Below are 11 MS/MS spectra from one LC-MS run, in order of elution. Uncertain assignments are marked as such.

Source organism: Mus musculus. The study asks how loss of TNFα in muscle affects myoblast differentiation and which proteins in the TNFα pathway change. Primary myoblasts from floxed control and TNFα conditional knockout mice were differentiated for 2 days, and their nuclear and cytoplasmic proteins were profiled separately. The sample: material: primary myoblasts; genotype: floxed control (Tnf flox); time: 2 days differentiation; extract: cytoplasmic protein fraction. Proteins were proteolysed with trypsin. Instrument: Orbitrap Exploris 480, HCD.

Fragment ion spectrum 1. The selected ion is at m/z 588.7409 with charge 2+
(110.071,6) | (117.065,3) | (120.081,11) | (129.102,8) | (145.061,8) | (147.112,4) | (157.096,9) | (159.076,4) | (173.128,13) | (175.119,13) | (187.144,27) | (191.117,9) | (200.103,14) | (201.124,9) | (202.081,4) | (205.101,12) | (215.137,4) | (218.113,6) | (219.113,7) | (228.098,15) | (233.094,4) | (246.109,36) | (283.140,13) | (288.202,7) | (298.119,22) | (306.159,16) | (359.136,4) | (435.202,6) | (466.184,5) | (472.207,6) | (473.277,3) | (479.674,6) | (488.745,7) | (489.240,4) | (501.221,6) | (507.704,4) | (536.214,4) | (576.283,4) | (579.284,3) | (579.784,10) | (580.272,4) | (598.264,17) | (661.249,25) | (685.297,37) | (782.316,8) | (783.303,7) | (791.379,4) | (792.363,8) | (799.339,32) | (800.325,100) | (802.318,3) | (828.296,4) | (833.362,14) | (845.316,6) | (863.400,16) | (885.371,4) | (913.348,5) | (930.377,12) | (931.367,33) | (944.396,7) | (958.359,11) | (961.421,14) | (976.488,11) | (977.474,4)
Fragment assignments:
mz,ion
175.119,y1 +R
306.159,y2 +M
435.202,y3 +E
598.264,y4 +Y
685.297,y5 +S
800.325,y6 +N[Deamidated]
931.367,y7 +M
466.184,y7^2
145.061,b2 +SG
246.109,b3 +T
782.316,y6-18
783.303,y6-17
913.348,y7-18
507.704,y8-18^2
536.214,y9-18^2
228.098,b3-18
359.136,b4-18
117.065,a2
218.113,a3
159.076,int. GT
205.101,int. TM-28
233.094,int. TM
Potential peptides:
* SGTMN[Deamidated]SYEMR - 85%
Elemental formula: C46H73N13O19S2
Cleavages seen: 8 of 9
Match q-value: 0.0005

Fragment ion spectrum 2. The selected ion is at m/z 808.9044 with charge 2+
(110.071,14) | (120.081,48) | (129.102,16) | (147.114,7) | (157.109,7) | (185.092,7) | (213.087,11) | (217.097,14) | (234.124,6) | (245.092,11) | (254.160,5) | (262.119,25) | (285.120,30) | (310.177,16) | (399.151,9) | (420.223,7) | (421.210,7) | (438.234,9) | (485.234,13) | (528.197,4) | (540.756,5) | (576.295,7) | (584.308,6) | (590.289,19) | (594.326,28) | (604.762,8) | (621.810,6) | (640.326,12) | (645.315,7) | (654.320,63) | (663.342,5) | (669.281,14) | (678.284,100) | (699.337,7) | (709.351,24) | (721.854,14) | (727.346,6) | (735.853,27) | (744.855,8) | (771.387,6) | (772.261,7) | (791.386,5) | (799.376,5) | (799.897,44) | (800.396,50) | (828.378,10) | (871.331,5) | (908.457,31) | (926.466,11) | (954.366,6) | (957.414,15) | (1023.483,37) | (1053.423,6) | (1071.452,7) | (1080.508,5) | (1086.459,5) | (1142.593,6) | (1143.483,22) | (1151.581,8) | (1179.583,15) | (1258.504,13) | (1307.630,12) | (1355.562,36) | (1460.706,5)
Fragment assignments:
mz,ion
147.114,y1 +K
310.177,y2 +Y
438.234,y3 +Q
594.326,y5 +GV
709.351,y6 +N[Deamidated]
1460.706,y12
254.160,b2 +RP
771.387,b6
908.457,b7 +H
1023.483,b8 +N[Deamidated]
1080.508,b9 +G
540.756,b9^2
1179.583,b10 +V
590.289,b10^2
1307.630,b11 +Q
654.320,b11^2
735.853,b12^2 +Y
129.102,y1-18
420.223,y3-18
421.210,y3-17
645.315,b11-18^2
727.346,b12-17^2
1151.581,a10
799.897,parent-18^2
800.396,parent-17^2
110.071,Imm-H
120.081,Imm-F
Potential peptides:
* RPPLC[Carbamidomethyl]FHN[Deamidated]GVQYK - 99%
Elemental formula: C73H109N21O19S
Cleavages seen: 9 of 12
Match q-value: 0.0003

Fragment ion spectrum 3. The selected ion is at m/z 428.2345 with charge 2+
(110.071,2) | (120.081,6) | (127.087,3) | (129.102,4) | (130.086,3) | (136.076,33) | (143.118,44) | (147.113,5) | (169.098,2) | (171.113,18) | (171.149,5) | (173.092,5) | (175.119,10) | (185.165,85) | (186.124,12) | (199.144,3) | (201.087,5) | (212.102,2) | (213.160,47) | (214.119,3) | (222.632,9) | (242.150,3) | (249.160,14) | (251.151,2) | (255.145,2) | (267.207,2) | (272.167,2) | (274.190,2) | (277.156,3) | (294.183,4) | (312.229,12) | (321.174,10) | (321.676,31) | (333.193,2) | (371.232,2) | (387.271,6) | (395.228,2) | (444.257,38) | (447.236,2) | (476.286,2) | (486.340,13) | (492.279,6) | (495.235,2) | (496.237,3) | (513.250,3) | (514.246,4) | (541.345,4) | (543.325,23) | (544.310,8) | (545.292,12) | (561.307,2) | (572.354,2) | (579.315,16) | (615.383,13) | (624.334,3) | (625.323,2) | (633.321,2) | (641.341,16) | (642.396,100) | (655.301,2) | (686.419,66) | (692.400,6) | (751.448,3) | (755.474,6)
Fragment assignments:
mz,ion
147.113,y1 +K
294.183,y2 +F
395.228,y3 +T
492.279,y4 +P
579.315,y5 +S
692.400,y6 +L
277.156,b2 +YL
129.102,y1-18
130.086,y1-17
561.307,y5-18
249.160,a2
120.081,Imm-F
136.076,Imm-Y
Potential peptides:
* YLSPTFK - 90%
Elemental formula: C42H62N8O11
Cleavages seen: 6 of 6
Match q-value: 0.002

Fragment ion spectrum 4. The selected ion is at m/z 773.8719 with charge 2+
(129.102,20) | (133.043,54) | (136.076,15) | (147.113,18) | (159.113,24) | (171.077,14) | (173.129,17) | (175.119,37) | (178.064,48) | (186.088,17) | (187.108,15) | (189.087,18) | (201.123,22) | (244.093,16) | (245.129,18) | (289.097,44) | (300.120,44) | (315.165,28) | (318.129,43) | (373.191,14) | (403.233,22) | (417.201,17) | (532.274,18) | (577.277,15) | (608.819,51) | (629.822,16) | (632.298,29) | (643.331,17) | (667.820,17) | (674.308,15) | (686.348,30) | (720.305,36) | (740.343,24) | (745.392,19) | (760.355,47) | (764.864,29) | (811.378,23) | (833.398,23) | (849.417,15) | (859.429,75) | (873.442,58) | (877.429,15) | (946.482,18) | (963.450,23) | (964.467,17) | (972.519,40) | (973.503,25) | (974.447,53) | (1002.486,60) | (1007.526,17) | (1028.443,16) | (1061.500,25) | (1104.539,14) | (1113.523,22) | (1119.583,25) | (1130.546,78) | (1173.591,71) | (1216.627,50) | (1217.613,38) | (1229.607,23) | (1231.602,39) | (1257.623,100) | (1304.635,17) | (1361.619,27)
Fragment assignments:
mz,ion
175.119,y1 +R
720.305,y6
833.398,y7 +L
417.201,y7^2
946.482,y8 +L
1061.500,y9 +D
1257.623,y11 +PV
289.097,b2 +C[Carbamidomethyl]Q
318.129,y2-17
133.043,a1
Potential peptides:
* C[Carbamidomethyl]QPVDLLGAQEC[Carbamidomethyl]R isolated at M+1 - 85%
Elemental formula: C62H104N20O22S2
Cleavages seen: 6 of 12
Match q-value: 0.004

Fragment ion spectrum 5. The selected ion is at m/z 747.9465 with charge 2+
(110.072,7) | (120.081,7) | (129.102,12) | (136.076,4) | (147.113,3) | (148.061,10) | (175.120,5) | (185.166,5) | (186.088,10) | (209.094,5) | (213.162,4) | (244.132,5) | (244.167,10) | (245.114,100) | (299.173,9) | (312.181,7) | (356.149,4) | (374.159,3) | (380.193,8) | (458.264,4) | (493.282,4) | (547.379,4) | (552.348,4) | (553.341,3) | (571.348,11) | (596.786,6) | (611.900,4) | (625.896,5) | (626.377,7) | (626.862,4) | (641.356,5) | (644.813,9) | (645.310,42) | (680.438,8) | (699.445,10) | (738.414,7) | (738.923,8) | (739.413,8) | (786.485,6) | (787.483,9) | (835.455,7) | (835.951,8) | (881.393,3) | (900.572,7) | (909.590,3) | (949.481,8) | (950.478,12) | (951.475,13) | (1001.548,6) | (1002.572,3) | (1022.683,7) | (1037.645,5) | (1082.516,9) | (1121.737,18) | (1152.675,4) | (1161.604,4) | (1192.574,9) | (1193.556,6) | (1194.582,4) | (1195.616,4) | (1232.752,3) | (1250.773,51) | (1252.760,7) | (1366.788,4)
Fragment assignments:
mz,ion
148.061,y1 +E
245.114,y2 +P
374.159,y3 +E
1037.645,y9
626.377,y11^2 +TI
1366.788,y12 +D
244.132,b2 +KD
458.264,b4 +TI
571.348,b5 +I
699.445,b6 +K
909.590,b8 +PL
1022.683,b9 +L
1121.737,b10 +V
1250.773,b11 +E
625.896,b11^2
356.149,y3-18
553.341,b5-18
1232.752,b11-18
185.166,int. LV-28
213.162,int. LV
Potential peptides:
* KDTIIKPLLVEPE - 99%
Elemental formula: C69H119N15O21
Cleavages seen: 10 of 12
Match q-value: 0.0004

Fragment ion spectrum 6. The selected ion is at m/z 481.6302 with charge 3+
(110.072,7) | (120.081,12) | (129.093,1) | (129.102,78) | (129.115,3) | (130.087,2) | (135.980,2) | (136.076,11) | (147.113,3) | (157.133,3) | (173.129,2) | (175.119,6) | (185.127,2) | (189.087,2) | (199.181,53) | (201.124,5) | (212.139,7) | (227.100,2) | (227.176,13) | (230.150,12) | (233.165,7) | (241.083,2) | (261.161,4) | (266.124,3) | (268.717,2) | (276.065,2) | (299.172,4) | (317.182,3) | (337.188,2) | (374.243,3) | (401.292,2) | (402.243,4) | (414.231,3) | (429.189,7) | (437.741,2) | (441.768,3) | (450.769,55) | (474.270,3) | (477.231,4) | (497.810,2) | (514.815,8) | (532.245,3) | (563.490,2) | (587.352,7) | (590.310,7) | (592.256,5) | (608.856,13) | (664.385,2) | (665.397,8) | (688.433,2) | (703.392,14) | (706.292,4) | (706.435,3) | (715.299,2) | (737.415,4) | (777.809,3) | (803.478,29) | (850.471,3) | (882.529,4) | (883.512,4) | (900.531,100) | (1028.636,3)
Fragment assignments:
mz,ion
175.119,y1 +R
401.292,y3 +LL
706.435,y6 +GTF
803.478,y7 +P
402.243,y7^2
900.531,y8 +P
450.769,y8^2
1028.636,y9 +K
514.815,y9^2
608.856,y11^2 +ST
665.397,y12^2 +L
227.176,b2 +IL
882.529,y8-18
883.512,y8-17
441.768,y8-18^2
199.181,a2
173.129,int. LS-28
189.087,int. ST
201.124,int. LS
212.139,int. TK-18
230.150,int. TK
233.165,int. FL-28
261.161,int. FL
299.172,int. STK-18
317.182,int. STK
374.243,int. FLL
120.081,Imm-F
129.115,Imm-R
Potential peptides:
* ILSTKPPGTFLLR - 99%
Elemental formula: C68H115N17O17
Cleavages seen: 8 of 12
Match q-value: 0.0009

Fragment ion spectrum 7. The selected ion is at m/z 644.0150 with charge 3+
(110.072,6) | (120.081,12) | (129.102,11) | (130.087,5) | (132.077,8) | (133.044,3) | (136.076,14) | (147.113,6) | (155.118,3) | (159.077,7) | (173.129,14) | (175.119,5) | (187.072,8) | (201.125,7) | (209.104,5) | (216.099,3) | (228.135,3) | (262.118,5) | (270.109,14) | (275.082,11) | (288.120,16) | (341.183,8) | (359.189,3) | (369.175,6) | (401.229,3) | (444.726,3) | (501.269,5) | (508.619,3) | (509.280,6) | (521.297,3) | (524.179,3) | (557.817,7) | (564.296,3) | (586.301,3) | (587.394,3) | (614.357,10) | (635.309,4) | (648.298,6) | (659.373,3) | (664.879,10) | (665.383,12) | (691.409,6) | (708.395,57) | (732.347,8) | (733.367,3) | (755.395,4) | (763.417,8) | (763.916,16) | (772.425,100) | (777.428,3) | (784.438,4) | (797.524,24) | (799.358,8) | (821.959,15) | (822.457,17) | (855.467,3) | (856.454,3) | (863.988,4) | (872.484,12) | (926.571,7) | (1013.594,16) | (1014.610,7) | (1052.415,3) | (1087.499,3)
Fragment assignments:
mz,ion
175.119,y1 +R
732.347,y6
444.726,y7^2 +R
501.269,y8^2 +L
557.817,y9^2 +L
614.357,y10^2 +I
664.879,y11^2 +T
708.395,y12^2 +S
772.425,y13^2 +Q
821.959,y14^2 +V
872.484,y15^2 +T
187.072,b2 +AD
288.120,b3 +T
763.417,y13-18^2
763.916,y13-17^2
270.109,b3-18
369.175,b4-18
159.077,a2
173.129,int. TV-28
201.125,int. TV
216.099,int. QS
228.135,int. VQ
136.076,Imm-Y
665.383,y11^2 isotope
822.457,y14^2 isotope
Potential peptides:
* ADTVQSTILLRPPYCPR - 99%
Elemental formula: C85H140N24O25S
Cleavages seen: 11 of 16
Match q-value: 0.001

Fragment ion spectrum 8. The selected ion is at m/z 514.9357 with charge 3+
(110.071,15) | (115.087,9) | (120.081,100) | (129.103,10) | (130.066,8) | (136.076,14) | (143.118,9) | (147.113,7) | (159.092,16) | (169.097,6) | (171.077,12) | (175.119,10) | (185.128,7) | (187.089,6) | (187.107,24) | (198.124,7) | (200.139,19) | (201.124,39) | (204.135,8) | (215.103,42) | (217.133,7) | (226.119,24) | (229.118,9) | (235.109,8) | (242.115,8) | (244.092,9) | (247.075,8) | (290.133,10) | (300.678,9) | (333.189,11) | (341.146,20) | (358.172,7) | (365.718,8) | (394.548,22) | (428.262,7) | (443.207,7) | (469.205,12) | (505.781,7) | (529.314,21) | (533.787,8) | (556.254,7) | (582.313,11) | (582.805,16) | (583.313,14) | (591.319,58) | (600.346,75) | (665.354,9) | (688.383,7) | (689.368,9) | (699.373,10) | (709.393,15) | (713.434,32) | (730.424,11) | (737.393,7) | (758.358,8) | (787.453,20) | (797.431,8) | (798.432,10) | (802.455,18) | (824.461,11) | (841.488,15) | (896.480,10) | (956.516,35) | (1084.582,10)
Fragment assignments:
mz,ion
175.119,y1 +R
333.189,y3 +TG
529.314,y5 +T[Dehydrated]L
600.346,y6 +A
300.678,y6^2
713.434,y7 +L
841.488,y8 +Q
956.516,y9 +D
1084.582,y10 +Q
591.319,y11^2 +P
394.548,y11^3
215.103,b2 +VD
428.262,y4-18
583.313,y6-17
824.461,y8-17
533.787,y10-18^2
582.313,y11-18^2
582.805,y11-17^2
187.107,a2
185.128,int. LA
198.124,int. PQ-28
226.119,int. PQ
244.092,int. QD
341.146,int. PQD
469.205,int. PQDQ
120.081,Imm-F
Potential peptides:
* VDFPQDQLAT[Dehydrated]LTGR - 60%
* VDFPQDQLATLT[Dehydrated]GR - 20%
The peaks do not settle the modification site.

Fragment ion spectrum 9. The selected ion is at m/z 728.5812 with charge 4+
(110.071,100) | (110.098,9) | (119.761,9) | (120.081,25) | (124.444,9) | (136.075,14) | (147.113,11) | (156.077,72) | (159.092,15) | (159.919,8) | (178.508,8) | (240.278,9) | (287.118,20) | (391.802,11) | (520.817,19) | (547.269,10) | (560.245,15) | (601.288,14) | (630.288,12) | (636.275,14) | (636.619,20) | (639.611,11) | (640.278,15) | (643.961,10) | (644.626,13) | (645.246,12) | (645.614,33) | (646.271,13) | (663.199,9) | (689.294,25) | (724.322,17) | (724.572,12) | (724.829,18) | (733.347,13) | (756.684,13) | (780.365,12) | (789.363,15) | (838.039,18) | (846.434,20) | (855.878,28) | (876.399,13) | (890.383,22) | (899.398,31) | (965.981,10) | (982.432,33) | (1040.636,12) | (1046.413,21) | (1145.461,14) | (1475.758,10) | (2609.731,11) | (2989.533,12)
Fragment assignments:
mz,ion
156.077,y1 +H
287.118,y2 +M
547.269,y4 +FL
733.347,y5 +W
846.434,y6 +L
601.288,y9^2 +SHM
643.961,y15^3
645.246,b5
982.432,b8 +SLH
560.245,b9^2 +H
724.829,b12^2 +TDL
855.878,b14^2 +FD
899.398,b15^2 +S
645.614,b16^3 +H
689.294,b17^3 +M
838.039,b20^3 +LWF
789.363,b13-18^2
890.383,b15-18^2
724.322,parent-17^4
110.071,Imm-H
120.081,Imm-F
159.092,Imm-W
724.572,parent-17^4 isotope
Potential peptides:
* ERDEDSLHHTDLFDSHMLWFLMH - 99%
Elemental formula: C129H183N35O39S2
Cleavages seen: 13 of 22
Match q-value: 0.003

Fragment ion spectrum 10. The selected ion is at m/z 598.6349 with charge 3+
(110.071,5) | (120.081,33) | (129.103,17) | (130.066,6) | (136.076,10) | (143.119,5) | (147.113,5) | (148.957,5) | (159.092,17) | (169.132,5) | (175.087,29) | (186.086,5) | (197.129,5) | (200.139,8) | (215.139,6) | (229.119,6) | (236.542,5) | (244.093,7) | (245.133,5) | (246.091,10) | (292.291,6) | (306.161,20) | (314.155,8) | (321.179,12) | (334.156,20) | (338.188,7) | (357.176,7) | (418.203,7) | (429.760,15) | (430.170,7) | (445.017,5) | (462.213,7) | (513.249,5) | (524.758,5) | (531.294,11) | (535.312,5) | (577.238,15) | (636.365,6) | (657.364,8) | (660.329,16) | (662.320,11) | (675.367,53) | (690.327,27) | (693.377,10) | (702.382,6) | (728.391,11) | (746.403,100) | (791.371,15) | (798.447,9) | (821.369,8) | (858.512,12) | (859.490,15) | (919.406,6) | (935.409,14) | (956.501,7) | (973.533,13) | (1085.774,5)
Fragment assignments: none
Potential peptides: unidentified

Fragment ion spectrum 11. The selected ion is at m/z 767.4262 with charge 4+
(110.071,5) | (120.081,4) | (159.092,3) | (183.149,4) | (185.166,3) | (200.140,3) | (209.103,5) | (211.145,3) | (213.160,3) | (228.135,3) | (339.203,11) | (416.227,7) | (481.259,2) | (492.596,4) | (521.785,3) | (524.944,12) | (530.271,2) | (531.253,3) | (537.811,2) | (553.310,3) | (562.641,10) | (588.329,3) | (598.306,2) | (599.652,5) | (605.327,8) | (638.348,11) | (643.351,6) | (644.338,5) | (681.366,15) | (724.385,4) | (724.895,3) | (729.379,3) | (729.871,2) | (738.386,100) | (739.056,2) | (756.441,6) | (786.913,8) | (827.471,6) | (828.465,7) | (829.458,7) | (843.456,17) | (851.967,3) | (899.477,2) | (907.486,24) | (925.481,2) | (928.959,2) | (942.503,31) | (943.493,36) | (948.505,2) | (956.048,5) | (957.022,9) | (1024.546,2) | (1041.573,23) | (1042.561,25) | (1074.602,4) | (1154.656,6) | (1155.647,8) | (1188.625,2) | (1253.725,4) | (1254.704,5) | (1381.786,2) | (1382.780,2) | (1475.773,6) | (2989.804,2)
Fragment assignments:
mz,ion
416.227,y4
530.271,y5 +N
643.351,y6 +I
756.441,y7 +I
827.471,y8 +A
942.503,y9 +N[Deamidated]
1041.573,y10 +V
1154.656,y11 +L
1253.725,y12 +V
1381.786,y13 +Q
209.103,b2 +HA
598.306,b5 +FEI
1074.602,b9
537.811,b9^2
588.329,b10^2 +T
681.366,b12^2 +GE
1475.773,b13 +N
738.386,b13^2
492.596,b13^3
786.913,b14^2 +P
524.944,b14^3
843.456,b15^2 +L
562.641,b15^3
907.486,b16^2 +Q
605.327,b16^3
957.022,b17^2 +V
638.348,b17^3
925.481,y9-17
1024.546,y10-17
729.379,b13-18^2
729.871,b13-17^2
948.505,b17-17^2
183.149,int. PL-28
185.166,int. VL-28
200.140,int. QV-28
211.145,int. PL
213.160,int. VL
228.135,int. QV
339.203,int. PLQ
110.071,Imm-H
120.081,Imm-F
1382.780,y13 isotope
Potential peptides:
* HAFEIIHLLTGENPLQVLVN[Deamidated]AIINSGPR - 60%
* HAFEIIHLLTGENPLQVLVNAIIN[Deamidated]SGPR - 30%
The peaks do not settle the modification site.